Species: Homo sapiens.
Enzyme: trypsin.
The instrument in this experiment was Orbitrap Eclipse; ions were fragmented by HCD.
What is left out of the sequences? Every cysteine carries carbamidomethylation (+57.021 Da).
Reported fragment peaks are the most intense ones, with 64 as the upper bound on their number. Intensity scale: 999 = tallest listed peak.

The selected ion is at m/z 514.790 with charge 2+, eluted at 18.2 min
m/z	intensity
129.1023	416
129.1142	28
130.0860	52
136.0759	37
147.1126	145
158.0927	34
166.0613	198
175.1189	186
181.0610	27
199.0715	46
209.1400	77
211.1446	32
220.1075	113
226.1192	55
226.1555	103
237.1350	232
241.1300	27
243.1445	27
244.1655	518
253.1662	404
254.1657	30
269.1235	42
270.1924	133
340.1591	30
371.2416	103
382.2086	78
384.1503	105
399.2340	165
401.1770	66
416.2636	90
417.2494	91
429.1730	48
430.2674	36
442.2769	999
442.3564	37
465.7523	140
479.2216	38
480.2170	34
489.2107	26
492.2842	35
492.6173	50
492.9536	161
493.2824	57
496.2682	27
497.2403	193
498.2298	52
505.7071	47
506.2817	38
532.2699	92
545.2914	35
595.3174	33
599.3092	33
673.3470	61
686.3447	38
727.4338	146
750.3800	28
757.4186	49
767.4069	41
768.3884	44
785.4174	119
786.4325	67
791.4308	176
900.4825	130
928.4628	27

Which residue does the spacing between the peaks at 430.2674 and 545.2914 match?
The observed gap, 115.0240, agrees with the residue mass of aspartate (D), 115.0269.

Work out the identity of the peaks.
y1 (147.1126), y2 (244.1655), y4 (430.2674), y5 (545.2914), y6 (673.3470), y7 (786.4325), y8 (900.4825), b2 (243.1445), b5 (599.3092), b6 (686.3447), b7 (785.4174), y1-H2O (129.1023), y1-NH3 (130.0860), y2-H2O (226.1555), b2-NH3 (226.1192), b7-H2O (767.4069), b7-NH3 (768.3884), a7 (757.4186), p-NH3++ (506.2817)

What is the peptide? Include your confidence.
KNIQDSVPK
Confidence: 99%

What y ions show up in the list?
y1, y2, y4, y5, y6, y7 and y8.